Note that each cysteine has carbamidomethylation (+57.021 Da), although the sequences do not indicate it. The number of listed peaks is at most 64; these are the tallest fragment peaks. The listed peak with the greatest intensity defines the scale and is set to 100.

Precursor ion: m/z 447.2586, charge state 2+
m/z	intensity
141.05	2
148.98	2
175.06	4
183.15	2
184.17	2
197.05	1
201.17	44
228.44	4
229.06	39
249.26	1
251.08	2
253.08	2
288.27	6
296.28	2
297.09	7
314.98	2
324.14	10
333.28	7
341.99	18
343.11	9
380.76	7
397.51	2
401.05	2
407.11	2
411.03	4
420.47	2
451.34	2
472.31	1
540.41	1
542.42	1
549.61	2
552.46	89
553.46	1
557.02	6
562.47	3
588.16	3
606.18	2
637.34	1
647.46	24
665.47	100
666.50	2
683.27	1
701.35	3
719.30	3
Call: IDITLYR - moderate, 70%; else IDITYLR - very low, 5%; else other - very low, 25%
Two adjacent residues could be the other way round.
Measured neutral mass: 892.503 Da
Peak labels (best match):
ion	m/z
y1	175.06
a2	201.17
b2	229.06
b3-H2O	324.14
y5(2+)	333.28
b3	341.99
y4	552.46
y4 isotope	553.46
y5-H2O	647.46
y5	665.47
y5 isotope	666.50
b6-H2O	701.35
b6	719.30

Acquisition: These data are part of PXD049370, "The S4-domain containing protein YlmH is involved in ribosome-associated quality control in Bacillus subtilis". The sample originates from Bacillus subtilis subsp. subtilis str. 168. The study looks for new ribosome rescue factors in Bacillus subtilis and identifies YlmH as a ribosome-associated quality control factor. Proteomics of anti-FLAG pull-downs (YlmH-FLAG, other tagged proteins and an untagged control) confirmed that YlmH co-purifies with 50S ribosomal subunit proteins. Digest: trypsin. The mass spectrometer used for acquisition was Q Exactive Plus. Fragment masses are of low resolution, good to about 0.5 m/z.